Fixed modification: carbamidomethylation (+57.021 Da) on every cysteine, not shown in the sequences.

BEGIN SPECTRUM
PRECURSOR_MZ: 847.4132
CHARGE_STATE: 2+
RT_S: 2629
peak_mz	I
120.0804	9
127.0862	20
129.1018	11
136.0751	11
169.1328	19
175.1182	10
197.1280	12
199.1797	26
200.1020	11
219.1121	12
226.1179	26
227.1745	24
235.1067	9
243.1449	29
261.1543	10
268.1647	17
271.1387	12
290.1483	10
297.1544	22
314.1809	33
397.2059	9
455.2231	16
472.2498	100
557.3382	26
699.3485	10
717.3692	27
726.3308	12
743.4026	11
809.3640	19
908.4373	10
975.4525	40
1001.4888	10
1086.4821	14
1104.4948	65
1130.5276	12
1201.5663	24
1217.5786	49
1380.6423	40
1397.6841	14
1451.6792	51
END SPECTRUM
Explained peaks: {"175.1182": "y1 +R", "557.3382": "y5", "717.3692": "y6 +C", "975.4525": "y8 +EE", "1104.4948": "y9 +E", "1217.5786": "y10 +L", "1380.6423": "y11 +Y", "1451.6792": "y12 +A", "243.1449": "b2 +AK[+43.0058]", "314.1809": "b3 +A", "1086.4821": "y9-H2O", "226.1179": "b2-NH3", "297.1544": "b3-NH3", "235.1067": "AY internal", "136.0751": "imm Y"}
Suggested sequence: AK[+43.0058]AYLEEECPATLR
Estimated probability: 85%
Competing matches: [+43.0058]-AKAYLEEECPATLR (confidence 5%)
The fragments leave the site open.
Modified residues: carbamylation on K2 | Matched intensity: 50% | Cleavages seen: 8 of 13 | Observed mass: 1692.812 Da | Residues whose order the peaks leave open: A1-K2, P10-L13

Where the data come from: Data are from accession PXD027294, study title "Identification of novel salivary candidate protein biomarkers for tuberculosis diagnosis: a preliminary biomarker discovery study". This sample is of Homo sapiens origin. Sample conditions: material: saliva. Digestion: trypsin. The mass spectrometer used was Q Exactive, with HCD as the fragmentation method.